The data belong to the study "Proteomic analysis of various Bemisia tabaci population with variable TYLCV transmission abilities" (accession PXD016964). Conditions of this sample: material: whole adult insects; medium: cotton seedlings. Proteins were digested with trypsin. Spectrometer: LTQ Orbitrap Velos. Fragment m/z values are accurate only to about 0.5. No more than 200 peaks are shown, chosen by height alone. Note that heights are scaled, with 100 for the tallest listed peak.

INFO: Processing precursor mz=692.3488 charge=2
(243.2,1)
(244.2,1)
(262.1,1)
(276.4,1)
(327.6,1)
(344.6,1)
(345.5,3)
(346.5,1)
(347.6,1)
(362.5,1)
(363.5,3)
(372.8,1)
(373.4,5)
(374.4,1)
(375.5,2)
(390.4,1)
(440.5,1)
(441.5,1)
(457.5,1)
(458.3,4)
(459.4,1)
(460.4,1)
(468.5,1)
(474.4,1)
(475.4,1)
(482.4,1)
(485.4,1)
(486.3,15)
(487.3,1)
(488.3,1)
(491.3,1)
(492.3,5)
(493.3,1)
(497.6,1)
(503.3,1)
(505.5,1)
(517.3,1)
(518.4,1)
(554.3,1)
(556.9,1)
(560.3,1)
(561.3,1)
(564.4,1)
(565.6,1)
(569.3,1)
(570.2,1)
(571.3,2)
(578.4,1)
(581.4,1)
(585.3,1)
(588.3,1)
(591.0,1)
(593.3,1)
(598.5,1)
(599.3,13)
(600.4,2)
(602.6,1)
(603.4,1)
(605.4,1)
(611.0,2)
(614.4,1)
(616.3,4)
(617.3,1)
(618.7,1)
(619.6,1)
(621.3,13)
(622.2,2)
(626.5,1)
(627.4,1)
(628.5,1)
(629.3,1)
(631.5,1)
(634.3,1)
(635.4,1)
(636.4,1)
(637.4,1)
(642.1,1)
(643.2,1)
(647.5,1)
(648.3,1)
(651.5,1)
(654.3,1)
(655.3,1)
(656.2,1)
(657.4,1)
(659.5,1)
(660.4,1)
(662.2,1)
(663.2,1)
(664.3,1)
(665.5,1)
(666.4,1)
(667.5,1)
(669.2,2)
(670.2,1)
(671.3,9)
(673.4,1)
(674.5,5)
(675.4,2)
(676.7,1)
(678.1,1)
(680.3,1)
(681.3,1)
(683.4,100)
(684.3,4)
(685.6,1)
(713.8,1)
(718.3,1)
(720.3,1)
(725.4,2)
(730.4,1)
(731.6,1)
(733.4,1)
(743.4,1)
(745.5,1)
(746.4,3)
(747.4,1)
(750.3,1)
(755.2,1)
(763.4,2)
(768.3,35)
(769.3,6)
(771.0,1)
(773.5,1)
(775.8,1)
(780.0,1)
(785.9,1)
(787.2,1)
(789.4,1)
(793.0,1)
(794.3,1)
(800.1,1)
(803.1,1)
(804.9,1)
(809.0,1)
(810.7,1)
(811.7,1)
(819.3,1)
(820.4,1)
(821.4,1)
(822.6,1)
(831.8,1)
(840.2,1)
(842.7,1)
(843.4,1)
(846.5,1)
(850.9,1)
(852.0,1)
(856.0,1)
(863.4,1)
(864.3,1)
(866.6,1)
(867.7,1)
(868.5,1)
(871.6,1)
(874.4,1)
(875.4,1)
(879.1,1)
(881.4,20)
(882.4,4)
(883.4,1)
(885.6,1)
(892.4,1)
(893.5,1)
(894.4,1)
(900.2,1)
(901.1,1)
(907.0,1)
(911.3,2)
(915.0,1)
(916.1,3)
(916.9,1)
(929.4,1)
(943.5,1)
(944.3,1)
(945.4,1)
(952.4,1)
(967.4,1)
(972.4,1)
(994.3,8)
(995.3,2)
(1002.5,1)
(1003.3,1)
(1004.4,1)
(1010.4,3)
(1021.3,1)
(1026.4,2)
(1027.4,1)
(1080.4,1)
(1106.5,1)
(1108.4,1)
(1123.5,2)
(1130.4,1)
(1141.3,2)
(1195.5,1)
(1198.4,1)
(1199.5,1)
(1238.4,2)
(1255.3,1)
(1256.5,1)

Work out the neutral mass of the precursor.
With 1.00728 as the proton mass, (m/z − 1.00728) × 2 = 1382.683 Da.

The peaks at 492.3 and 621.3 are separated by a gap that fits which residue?
The gap amounts to 129.0; the matching residue is glutamate (E) at residue mass 129.0.

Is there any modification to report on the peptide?
No, nothing to report.

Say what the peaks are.
* 492.3 = y4
* 621.3 = y5 +E
* 768.3 = y6 +F
* 881.4 = y7 +L
* 994.3 = y8 +L
* 616.3 = b6
* 486.3 = b5-NH3
* 599.3 = b6-NH3
* 746.4 = b7-NH3
* 683.4 = precursor-H2O++
* 487.3 = b5-NH3 isotope
* 493.3 = y4 isotope
* 600.4 = b6-NH3 isotope
* 617.3 = b6 isotope
* 622.2 = y5 isotope
* 747.4 = b7-NH3 isotope
* 769.3 = y6 isotope
* 882.4 = y7 isotope
* 995.3 = y8 isotope

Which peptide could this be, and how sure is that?
QGGFLLFEESTR 99%

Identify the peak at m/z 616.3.
m/z 616.3 is identified as b6, representing the first 6 residues (QGGFLL), charge 1+.

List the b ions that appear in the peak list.
b6.

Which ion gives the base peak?
m/z 683.4 is identified as precursor-H2O++, representing the whole peptide after loss of water.

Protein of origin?
Fatty acid synthase (BEMITA_LOCUS7657, A0A9P0F5D1), residues 1275 to 1286; number of other genes with the same peptide: 1.